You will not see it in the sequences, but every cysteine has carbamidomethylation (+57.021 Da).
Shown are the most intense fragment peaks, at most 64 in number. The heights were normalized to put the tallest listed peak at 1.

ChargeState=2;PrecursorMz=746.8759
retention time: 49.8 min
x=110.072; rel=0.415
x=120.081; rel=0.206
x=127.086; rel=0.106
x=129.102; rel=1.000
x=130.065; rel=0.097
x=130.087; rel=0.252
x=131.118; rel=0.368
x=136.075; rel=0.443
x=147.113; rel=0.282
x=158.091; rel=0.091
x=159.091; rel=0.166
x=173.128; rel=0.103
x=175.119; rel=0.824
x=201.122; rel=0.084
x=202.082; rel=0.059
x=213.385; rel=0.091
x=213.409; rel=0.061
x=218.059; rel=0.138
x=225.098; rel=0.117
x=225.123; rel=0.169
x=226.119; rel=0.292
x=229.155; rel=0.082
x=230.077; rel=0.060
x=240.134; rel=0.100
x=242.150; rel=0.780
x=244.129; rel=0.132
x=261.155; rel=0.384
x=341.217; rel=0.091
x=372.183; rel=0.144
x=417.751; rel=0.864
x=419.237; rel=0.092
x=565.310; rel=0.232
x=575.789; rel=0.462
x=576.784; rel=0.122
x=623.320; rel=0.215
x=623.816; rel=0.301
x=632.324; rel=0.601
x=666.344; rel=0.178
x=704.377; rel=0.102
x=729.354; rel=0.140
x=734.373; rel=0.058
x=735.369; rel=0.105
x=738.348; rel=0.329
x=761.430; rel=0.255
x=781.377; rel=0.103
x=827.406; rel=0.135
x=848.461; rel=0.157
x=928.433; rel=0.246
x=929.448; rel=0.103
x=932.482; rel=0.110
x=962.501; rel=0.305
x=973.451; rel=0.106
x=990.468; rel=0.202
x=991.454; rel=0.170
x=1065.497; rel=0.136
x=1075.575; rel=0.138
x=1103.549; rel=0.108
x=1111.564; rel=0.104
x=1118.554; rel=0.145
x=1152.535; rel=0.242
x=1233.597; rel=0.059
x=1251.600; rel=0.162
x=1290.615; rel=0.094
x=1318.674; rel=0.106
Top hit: LQVSHFDYLENK
Confidence: 0.99
Alternative assignments: nothing close
Modified residues: none; Formula: C68H101N17O21; Calculated monoisotopic mass: 1491.7358 Da; Intensity explained: 44%; Cleavages seen: 10 of 11; Order not fixed by the main ion series: L1-Q2
Identified fragments: imm H at 110.072, imm F at 120.081, y1-H2O at 129.102, y1-NH3 at 130.087, imm Y at 136.075, y1 at 147.113, b2-NH3 at 225.123, b2 at 242.150, y2-NH3 at 244.129, y2 at 261.155, b3 at 341.217, y3-H2O at 372.183, b5 at 565.310, y5 at 666.344, y6 at 781.377, b7 at 827.406, y7 at 928.433, b8-NH3 at 973.451, b8 at 990.468, y8 at 1065.497, b9 at 1103.549, y9 at 1152.535, y10-H2O at 1233.597, y10 at 1251.600

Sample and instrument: The sample comes from Dreissena polymorpha. The peptides result from digestion with trypsin. Spectrometer: Q Exactive.